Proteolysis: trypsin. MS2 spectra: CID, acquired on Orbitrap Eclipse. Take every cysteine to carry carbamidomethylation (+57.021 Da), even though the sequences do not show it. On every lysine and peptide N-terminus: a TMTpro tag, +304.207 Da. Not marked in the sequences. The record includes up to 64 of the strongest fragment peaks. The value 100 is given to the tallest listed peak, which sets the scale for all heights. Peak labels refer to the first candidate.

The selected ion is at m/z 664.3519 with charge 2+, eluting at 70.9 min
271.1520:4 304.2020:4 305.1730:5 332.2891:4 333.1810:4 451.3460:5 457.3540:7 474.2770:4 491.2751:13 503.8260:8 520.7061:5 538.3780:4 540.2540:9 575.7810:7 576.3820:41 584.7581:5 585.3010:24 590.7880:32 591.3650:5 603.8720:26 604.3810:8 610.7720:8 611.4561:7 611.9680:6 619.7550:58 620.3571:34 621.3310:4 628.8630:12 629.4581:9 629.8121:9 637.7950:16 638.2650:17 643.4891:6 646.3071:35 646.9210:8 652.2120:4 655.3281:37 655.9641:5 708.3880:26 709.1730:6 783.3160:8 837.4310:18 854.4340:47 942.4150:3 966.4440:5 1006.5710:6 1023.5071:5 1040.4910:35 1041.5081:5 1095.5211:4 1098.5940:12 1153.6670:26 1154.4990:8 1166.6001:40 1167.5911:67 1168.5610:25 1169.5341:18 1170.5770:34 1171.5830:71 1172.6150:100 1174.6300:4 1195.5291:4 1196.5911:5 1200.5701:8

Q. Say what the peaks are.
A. 474.2770 y3 +WLR | 708.3880 y5 +YA | 837.4310 y6 +E | 966.4440 y7 +E | 491.2751 b2 +GE | 854.4340 b5 +EYA | 1040.4910 b6 +W | 655.3281 prec-H2O++ | 1041.5081 b6 isotope

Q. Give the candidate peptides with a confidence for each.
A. {"GEEYAWLR": 0.99}

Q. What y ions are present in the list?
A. y3, y5, y6 and y7.

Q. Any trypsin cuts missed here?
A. None.

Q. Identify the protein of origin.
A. Transcriptional regulator (KY5_0242c, A0A291Q0J4), residues 14 to 21.

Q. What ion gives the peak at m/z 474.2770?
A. Ion y3 is the peak at m/z 474.2770: the last 3 residues (WLR), charge 1+.